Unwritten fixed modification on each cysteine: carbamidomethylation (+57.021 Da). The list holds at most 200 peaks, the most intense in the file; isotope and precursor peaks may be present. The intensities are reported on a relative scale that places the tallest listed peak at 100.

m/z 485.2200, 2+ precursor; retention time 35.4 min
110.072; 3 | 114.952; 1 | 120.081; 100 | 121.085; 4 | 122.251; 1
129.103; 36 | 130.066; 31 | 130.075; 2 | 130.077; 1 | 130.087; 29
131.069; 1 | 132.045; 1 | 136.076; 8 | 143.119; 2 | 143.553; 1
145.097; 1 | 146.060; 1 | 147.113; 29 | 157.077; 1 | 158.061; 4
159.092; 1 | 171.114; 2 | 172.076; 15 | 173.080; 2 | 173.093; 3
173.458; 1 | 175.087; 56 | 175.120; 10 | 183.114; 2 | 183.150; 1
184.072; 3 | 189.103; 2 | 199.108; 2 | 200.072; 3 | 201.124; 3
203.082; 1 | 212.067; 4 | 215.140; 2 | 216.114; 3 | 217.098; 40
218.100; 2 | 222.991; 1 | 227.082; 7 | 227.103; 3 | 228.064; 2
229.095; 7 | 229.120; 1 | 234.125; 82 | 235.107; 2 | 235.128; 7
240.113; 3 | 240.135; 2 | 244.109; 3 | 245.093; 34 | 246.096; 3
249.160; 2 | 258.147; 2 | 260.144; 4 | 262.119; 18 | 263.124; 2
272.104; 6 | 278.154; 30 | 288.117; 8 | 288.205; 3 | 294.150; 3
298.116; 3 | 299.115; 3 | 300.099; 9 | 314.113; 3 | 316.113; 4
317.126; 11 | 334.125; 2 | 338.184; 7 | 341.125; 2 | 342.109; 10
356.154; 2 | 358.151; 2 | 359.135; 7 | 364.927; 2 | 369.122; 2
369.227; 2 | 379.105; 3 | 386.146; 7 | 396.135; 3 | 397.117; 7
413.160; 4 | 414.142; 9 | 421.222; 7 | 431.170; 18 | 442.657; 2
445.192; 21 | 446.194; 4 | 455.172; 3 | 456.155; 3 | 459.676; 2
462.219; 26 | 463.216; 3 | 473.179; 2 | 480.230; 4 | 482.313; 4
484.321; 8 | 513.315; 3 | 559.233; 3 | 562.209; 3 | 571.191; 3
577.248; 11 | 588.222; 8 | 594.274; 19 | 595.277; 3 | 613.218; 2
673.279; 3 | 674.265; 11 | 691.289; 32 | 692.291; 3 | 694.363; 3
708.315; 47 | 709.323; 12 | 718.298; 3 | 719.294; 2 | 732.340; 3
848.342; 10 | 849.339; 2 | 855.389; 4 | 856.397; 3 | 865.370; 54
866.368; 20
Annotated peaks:
  147.113 y1 +K
  294.150 y2 +M(ox)
  480.230 y3 +W
  594.274 y4 +N
  708.315 y5 +N
  855.389 y6 +F
  262.119 b2 +NF
  129.103 y1-H2O
  130.087 y1-NH3
  462.219 y3-H2O
  577.248 y4-NH3
  691.289 y5-NH3
  244.109 b2-H2O
  245.093 b2-NH3
  358.151 b3-H2O
  359.135 b3-NH3
  473.179 b4-NH3
  234.125 a2
  229.095 NN internal
  334.125 WM(ox) internal
  562.209 NNWM(ox) internal
  120.081 imm. F
  159.092 imm. W
  121.085 imm. F iso1
  235.128 a2 iso1
  246.096 b2-NH3 iso1
  263.124 b2 iso1
  595.277 y4 iso1
  692.291 y5-NH3 iso1
  709.323 y5 iso1
  856.397 y6 iso1
Hits: {"NFNNWM(ox)K": "very likely"}
PTMs: oxidation on M6
Formula: C43H60N12O12S
Theoretical neutral mass: 968.4174 Da
Protein match: mRNA cap guanine-N(7) methyltransferase (RNMT, O43148)
Organism: Homo sapiens
Order not shown by the fragments: none

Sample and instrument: The sample material stems from Homo sapiens. The peptides result from digestion with trypsin. The fragments were produced by HCD.